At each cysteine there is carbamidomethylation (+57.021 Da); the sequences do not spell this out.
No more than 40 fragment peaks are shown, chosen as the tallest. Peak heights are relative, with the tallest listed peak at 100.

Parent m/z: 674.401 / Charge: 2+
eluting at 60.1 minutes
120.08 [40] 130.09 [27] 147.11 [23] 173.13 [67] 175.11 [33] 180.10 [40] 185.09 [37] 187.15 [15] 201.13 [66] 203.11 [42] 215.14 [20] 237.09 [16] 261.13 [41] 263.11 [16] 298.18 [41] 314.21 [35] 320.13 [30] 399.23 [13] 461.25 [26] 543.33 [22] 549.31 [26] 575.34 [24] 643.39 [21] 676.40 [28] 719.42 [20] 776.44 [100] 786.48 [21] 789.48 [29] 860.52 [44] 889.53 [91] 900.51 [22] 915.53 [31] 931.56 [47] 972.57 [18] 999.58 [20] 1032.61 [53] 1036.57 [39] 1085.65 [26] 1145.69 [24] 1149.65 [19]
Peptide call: TTLTAAITTVLS(+27.99)K, probability 60% / TTLTAAITT(+27.99)VLSK, probability 25% / TTLTAAIT(+27.99)TVLSK, probability 5% / other, probability 10%
These differ only in where the modification sits.
From protein: Elongation factor Tu (tuf, A0A1D2KGU1) | Protein positions: 26-38 | Organism: Brochothrix thermosphacta | Neutral mass: 1346.787 Da
Identified fragments for the first candidate:
130.09 → y_1-NH3
147.11 → y_1
175.11 → a_2
185.09 → b_2-H2O
203.11 → b_2
298.18 → b_3-H2O
314.21 → int. TVL
399.23 → b_4-H2O
676.40 → y_6
789.48 → y_7
860.52 → y_8
931.56 → y_9
1032.61 → y_10
1145.69 → y_11

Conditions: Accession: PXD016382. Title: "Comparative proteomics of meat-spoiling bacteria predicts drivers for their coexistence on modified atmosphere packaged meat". Conditions of this sample: material: bacterial cells; medium: meat simulation medium; time: exponential growth phase. Protein digestion was performed with trypsin. These are HCD spectra acquired on Q Exactive HF-X.